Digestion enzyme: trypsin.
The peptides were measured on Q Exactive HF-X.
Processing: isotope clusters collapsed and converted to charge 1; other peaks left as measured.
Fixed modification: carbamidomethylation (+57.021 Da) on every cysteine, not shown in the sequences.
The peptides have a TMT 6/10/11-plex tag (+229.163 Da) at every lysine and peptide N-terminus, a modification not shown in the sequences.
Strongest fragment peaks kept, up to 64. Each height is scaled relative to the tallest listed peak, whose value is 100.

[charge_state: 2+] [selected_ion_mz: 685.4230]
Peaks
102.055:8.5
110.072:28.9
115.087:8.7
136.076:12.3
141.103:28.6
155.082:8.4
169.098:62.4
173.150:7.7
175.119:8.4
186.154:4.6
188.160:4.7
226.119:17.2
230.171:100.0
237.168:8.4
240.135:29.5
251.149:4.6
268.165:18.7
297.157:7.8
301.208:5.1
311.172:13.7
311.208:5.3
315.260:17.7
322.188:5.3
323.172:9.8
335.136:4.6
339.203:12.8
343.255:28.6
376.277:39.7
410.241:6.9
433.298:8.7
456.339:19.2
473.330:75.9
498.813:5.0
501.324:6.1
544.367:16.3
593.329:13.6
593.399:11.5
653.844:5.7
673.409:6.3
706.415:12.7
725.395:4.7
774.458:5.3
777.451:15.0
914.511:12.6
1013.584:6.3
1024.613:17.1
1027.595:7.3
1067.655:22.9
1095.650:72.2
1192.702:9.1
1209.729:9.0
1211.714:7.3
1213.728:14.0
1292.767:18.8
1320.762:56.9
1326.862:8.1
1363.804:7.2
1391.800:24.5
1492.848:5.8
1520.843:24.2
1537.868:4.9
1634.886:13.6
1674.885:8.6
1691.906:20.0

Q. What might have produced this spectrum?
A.
- ILHALCGK (99%)

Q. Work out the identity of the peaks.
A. 110.072 -> immonium H | 230.171 -> whole tag | 315.260 -> a1 | 343.255 -> b1 | 376.277 -> y1 | 433.298 -> y2 | 456.339 -> b2 | 593.329 -> y3 | 593.399 -> b3 | 706.415 -> y4 | 777.451 -> y5 | 914.511 -> y6 | 1027.595 -> y7

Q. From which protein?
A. Bromodomain adjacent to zinc finger domain protein 1A (BAZ1A, Q9NRL2), residues 616 to 623.

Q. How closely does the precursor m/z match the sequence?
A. Error in ppm: -0.2 (calculated m/z 685.4231).

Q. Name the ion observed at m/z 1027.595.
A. For m/z 1027.595, the assignment is y7: the last 7 residues (LHALCGK), charge 1+.

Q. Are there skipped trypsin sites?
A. It has none.